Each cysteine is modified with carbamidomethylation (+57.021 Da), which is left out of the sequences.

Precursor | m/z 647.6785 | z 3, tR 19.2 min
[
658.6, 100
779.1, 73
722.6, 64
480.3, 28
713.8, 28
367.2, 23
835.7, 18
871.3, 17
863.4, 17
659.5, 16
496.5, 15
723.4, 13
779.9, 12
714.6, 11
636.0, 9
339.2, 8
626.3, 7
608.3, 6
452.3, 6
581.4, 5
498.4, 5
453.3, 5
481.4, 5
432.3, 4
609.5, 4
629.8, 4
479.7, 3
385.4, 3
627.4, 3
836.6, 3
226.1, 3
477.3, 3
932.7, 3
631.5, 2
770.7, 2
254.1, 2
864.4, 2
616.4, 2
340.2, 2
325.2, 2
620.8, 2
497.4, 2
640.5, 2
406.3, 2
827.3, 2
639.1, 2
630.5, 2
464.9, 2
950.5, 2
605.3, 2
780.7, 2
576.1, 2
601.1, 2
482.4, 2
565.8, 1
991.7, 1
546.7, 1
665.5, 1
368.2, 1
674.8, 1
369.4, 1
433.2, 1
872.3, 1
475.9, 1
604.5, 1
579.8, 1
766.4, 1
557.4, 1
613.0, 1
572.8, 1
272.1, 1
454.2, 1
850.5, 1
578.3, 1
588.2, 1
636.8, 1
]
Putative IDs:
#1 EAALLQPQVKPTSTACAR	very high
Modifications: only the fixed ones
Calculated monoisotopic mass: 1940.0149 Da
Precursor mass error: -0.7 ppm
Bonds covered: 8 of 17
From protein: Uncharacterized protein (Tb07.28B13.610, Q57WG1)
Species: Trypanosoma brucei
Order not fixed by the main ion series: E1-A2, P7-V9, P11-T14, A15-R18
Fragment assignments: y4 (477.3) | y8 (863.4) | y8^2 (432.3) | y9^2 (496.5) | y12^2 (658.6) | y13^2 (722.6) | y14^2 (779.1) | y15^2 (835.7) | y16^2 (871.3) | b4 (385.4) | b5 (498.4) | b6 (626.3) | b3-H2O (254.1) | b4-H2O (367.2) | b5-H2O (480.3) | b6-H2O (608.3) | y13-H2O^2 or y13-NH3^2 (713.8) | b4-H2O 13C (368.2) | b5-H2O 13C (481.4) | b6 13C (627.4) | y8 13C (864.4)

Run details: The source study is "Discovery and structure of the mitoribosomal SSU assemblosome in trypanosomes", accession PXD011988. Biological source: Trypanosoma brucei brucei TREU927. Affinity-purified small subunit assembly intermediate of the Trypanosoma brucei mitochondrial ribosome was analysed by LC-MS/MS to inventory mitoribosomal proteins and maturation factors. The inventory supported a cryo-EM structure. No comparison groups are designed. The sample: strain: TREU927; material: affinity-purified mitoribosomal small subunit assembly intermediate. Peptides were generated by digestion with trypsin. Instrument = LTQ Orbitrap Elite. Expect fragment mass errors of up to 0.5 m/z.